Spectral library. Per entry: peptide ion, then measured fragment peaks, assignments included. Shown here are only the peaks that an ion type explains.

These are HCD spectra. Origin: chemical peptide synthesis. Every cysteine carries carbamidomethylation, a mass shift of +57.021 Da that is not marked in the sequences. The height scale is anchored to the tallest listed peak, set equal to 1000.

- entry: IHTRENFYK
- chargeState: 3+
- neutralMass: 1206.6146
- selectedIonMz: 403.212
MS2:
365.518   1000 = y8^3
479.243   978 = y7^2
547.773   886 = y8^2
397.209   766 = prec-18^3
251.150   200 = b2
538.768   164 = y8-18^2
449.730   131 = b7^2
129.102   122 = y1-18
136.076   99 = immonium Y
147.113   75 = y1
531.262   73 = b8^2
130.087   55 = y1-17
223.156   52 = a2
110.072   30 = immonium H
376.197   30 = b6^2
898.456   30 = b7
310.176   25 = y2
428.719   24 = y6^2
440.725   18 = b7-18^2
522.252   17 = b8-18^2
470.238   17 = y7-18^2
120.081   12 = immonium F
457.248   11 = y3
Conf.: 0.99

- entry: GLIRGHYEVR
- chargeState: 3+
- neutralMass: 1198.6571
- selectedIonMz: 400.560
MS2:
515.284   1000 = y8^2
566.294   381 = y4
143.118   379 = a2
403.230   287 = y3
317.693   275 = b6^2
274.188   255 = y2
634.379   208 = b6
136.076   170 = immonium Y
381.553   167 = y9^3
458.741   141 = y7^2
506.771   119 = y8-17^2
283.651   108 = y4^2
394.890   82 = prec-18^3 iso1
463.746   82 = b8^2
394.557   79 = prec-18^3
171.113   64 = b2
175.119   63 = y1
343.858   42 = y8^3
450.226   40 = y7-17^2
352.180   28 = y5^2
571.826   24 = y9^2
606.385   23 = a6
380.690   22 = y6^2
497.320   21 = b5
293.114   20 = YE internal
760.375   19 = y6
506.279   17 = y8-18^2
265.118   15 = YE-28 internal
513.280   15 = b9^2
440.298   15 = b4
257.161   14 = y2-17
308.688   13 = b6-18^2
110.072   13 = immonium H
158.093   11 = y1-17
Conf.: 0.99

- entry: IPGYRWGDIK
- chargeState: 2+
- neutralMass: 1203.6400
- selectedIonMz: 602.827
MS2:
546.285   1000 = y9^2
260.197   733 = y2
945.458   624 = b8
593.824   172 = prec-18^2
147.113   129 = y1
1058.542   87 = b9
994.511   79 = y8
1091.563   72 = y9
129.102   71 = y1-18
537.279   57 = y9-18^2
473.233   53 = b8^2
497.760   41 = y8^2
242.186   40 = y2-18
211.144   34 = b2
183.149   33 = a2
130.086   31 = y1-17
529.776   31 = b9^2
587.332   16 = b5
618.324   14 = y5
136.076   10 = immonium Y
Conf.: 0.99

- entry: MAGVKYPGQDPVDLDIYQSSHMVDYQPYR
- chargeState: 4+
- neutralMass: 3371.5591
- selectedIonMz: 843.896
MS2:
1065.484   1000 = y17^2
776.032   874 = y19^3
1163.544   703 = y19^2
1047.493   695 = b10
951.428   577 = y15^2
175.090   418 = a2
1007.970   417 = y16^2
1081.514   417 = y28^3 iso1
203.085   406 = b2
837.372   397 = y13^2
650.333   346 = b6
1057.501   340 = y27^3
524.250   302 = b10^2
893.915   285 = y14^2
726.357   245 = y5
312.155   229 = DPV internal
1115.018   227 = y18^2
932.466   219 = b9
1362.123   187 = y23^2
1081.184   186 = y28^3
572.776   181 = b11^2
331.180   178 = a4
435.235   167 = y3
359.175   163 = b4
841.383   161 = y6
169.134   159 = PV-28 internal
1005.473   154 = y25^3
839.894   151 = prec-17^4 iso1
814.708   148 = y20^3 iso1
1221.055   147 = y20^2
398.167   141 = PGQD internal
448.256   134 = GVKY internal
260.106   133 = b3
679.823   122 = b13^2
940.455   120 = y7
908.417   98 = y23^3
840.147   95 = prec-17^4 iso2
804.403   92 = b8
540.266   91 = PVDLD internal
755.844   88 = y12^2
622.309   86 = b12^2
691.809   78 = y11^2
197.128   77 = PV internal
839.640   77 = prec-17^4
814.376   76 = y20^3
1071.490   75 = y8
1208.554   73 = y9
136.076   69 = immonium Y
427.182   67 = DPVD internal
487.269   63 = b5
Conf.: 0.99